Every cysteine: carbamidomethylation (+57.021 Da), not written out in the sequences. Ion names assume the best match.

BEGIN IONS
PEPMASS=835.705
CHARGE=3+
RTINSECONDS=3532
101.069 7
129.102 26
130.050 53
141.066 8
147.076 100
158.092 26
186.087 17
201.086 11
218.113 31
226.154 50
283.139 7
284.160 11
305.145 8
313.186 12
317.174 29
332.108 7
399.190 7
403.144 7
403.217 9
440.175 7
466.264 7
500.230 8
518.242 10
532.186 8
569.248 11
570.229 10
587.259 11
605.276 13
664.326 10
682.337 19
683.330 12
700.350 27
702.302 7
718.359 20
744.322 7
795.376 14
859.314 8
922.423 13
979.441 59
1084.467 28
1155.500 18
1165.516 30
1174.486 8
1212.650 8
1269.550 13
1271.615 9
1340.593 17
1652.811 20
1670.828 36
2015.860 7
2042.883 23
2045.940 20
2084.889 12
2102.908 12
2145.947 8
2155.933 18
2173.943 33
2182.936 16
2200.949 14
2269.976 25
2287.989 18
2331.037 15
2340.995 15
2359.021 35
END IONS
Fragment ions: 147.076 [y1], 218.113 [y2], 305.145 [y3], 922.423 [y9], 979.441 [y10], 1165.516 [y11], 186.087 [b2], 283.139 [b3], 1269.550 [b12], 1340.593 [b13], 2042.883 [b19], 2200.949 [b21], 2287.989 [b22], 2359.021 [b23], 130.050 [y1-NH3], 201.086 [y2-NH3], 569.248 [b11-NH3++], 2182.936 [b21-H2O], 2269.976 [b22-H2O], 2340.995 [b23-H2O], 158.092 [a2], 2331.037 [a23], 226.154 [int PK], 570.229 [int PGNWD]
Putative peptide: NAPKPGNWDSSDAWGSRTDGTSAQ (90%)
Molecular formula: C104H153N33O40; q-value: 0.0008; Measured neutral mass: 2504.093 Da

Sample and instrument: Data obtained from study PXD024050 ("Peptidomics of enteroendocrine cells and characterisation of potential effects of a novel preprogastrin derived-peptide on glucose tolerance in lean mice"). Sample source (organism): Mus musculus. No protease was added before measurement. Data acquired on Q Exactive.